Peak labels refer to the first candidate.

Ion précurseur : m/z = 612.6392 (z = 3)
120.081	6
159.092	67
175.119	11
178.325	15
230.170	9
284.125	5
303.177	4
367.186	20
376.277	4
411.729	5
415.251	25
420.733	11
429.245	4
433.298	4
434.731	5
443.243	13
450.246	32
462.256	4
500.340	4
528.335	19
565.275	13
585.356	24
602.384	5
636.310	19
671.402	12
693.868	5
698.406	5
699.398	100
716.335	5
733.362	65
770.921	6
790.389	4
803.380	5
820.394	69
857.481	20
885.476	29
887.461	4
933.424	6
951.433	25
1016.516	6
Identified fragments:
| m/z | ion |
|---|---|
| 175.119 | y1 |
| 303.177 | y2 |
| 450.246 | y3 |
| 565.275 | y4 |
| 636.310 | y5 |
| 733.362 | y6 |
| 367.186 | y6²⁺ |
| 820.394 | y7 |
| 951.433 | y8 |
| 415.251 | b2 |
| 528.335 | b3 |
| 585.356 | b4 |
| 699.398 | b5 |
| 885.476 | b6 |
| 1016.516 | b7 |
| 716.335 | y6-NH3 |
| 933.424 | y8-H2O |
| 500.340 | a3 |
| 671.402 | a5 |
| 857.481 | a6 |
| 284.125 | int. PAD |
| 120.081 | F immonium |
| 159.092 | W immonium |
| 230.170 | tag ion |
Peptide: [TMT6plex]-GQLGNWMSPADFQR - 99%
Mods: a TMT 6/10/11-plex tag on the N-terminus
Molecular formula: C78[13C]4H123N22[15N]O23S
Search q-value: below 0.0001
Protein match: Phosphoenolpyruvate carboxykinase [GTP], mitochondrial (PCK2, Q16822)
Observed mass: 1834.896 Da
Order not shown by the fragments: G1-Q2

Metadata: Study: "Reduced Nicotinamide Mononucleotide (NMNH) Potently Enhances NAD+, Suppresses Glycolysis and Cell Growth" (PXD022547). Source organism: Homo sapiens. Sample details: material: cultured cells. Enzyme used for proteolysis: trypsin. Mass spectrometer: Orbitrap Fusion Lumos. Fragmentation method: HCD.